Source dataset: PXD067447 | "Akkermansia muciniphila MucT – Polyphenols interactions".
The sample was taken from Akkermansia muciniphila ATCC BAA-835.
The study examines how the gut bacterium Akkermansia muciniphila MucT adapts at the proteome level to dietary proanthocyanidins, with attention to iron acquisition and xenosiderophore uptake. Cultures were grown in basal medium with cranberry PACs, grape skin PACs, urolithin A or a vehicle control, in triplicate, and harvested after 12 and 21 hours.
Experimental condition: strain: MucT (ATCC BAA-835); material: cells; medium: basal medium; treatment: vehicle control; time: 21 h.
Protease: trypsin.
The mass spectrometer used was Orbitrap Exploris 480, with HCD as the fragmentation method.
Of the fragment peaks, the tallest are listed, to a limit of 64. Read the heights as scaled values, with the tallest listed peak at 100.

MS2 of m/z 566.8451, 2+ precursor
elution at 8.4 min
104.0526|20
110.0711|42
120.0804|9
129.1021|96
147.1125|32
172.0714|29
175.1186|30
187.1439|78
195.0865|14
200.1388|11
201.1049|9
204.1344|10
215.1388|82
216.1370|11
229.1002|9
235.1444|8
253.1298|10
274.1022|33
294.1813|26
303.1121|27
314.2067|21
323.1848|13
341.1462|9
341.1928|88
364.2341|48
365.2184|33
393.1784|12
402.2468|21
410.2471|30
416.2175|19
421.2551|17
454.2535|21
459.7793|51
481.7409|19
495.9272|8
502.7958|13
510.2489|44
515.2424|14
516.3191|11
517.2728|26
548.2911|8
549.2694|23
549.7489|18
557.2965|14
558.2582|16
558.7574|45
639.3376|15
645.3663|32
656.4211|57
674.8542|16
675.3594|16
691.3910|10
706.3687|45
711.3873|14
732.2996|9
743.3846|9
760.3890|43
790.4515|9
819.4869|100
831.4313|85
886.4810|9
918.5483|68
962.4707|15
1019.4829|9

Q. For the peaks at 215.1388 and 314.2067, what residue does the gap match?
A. A residue mass of 99.0684, that of valine (V), matches the observed gap of 99.0679.

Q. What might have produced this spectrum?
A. TLVYGKRPAK, probability 99%

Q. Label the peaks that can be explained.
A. [(819.4869, "y(7)"), (129.1021, "y(1)-H2O"), (215.1388, "b(2)"), (187.1439, "a(2)"), (918.5483, "y(8)"), (656.4211, "y(6)"), (459.7793, "y(8)++"), (645.3663, "b(6)-NH3"), (147.1125, "y(1)"), (410.2471, "y(7)++"), (314.2067, "b(3)"), (323.1848, "b(6)-NH3++"), (200.1388, "y(2)-H2O"), (516.3191, "y(9)++")]
Likely interfering peptide: NGMADKDINR (2+, m/z 567.27): b(2) 172.0714, y(1) 175.1186, b(3) 303.1121, y(3) 402.2468, y(4) 517.2728, b(7) 732.2996, y(6) 760.3890, y(7) 831.4313, y(8) 962.4707